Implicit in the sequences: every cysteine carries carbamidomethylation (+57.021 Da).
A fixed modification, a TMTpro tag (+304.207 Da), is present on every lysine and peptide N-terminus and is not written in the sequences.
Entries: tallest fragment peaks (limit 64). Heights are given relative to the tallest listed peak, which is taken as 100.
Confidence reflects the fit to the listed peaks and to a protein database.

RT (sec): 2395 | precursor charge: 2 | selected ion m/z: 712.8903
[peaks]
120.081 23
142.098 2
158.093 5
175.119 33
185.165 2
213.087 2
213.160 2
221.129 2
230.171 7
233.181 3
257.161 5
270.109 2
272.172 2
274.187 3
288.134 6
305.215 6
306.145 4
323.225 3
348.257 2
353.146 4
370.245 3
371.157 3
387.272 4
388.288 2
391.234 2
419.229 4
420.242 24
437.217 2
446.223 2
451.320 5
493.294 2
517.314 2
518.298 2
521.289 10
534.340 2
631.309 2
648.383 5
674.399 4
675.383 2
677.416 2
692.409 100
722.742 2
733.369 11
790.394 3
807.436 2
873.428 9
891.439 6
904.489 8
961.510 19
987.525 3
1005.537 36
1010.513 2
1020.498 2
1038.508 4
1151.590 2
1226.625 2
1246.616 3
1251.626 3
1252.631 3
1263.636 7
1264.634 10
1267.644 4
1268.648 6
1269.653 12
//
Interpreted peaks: 175.12: y1 +R | 274.19: y2 +V | 387.27: y3 +L | 534.34: y4 +F | 692.41: y6 +GT | 807.44: y7 +D | 904.49: y8 +P | 1005.54: y9 +T | 420.24: b1 +D | 521.29: b2 +T | 733.37: b4 +PD | 790.39: b5 +G | 891.44: b6 +T | 1038.51: b7 +F | 1151.59: b8 +L | 158.09: y1-NH3 | 257.16: y2-NH3 | 370.25: y3-NH3 | 517.31: y4-NH3 | 674.40: y6-H2O | 675.38: y6-NH3 | 987.53: y9-H2O | 873.43: b6-H2O | 1020.50: b7-H2O | 493.29: a2 | 1010.51: a7 | 185.17: internal LV-CO | 213.09: internal PD | 213.16: internal LV | 270.11: internal PDG | 288.13: internal GTF-H2O | 306.15: internal GTF | 371.16: internal TPDG | 419.23: internal GTFL | 631.31: internal PDGTFL | 120.08: imm. F | 305.22: whole tag
Possible sequences:
1. DTPDGTFLVR, near certain
Formula: C57[13C]7H102N14[15N]2O20; Error: +2.0 ppm; Bonds covered: 9 of 9; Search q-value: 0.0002; Protein: Phosphatidylinositol 3-kinase regulatory subunit beta (Pik3r2, Q63788); Position in protein: 340-349; Residues the ladder does not order: none

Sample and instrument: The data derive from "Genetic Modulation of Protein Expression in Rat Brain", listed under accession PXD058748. The biological source of the sample is Rattus norvegicus. The digesting enzyme was trypsin. These are HCD spectra acquired on Orbitrap Fusion.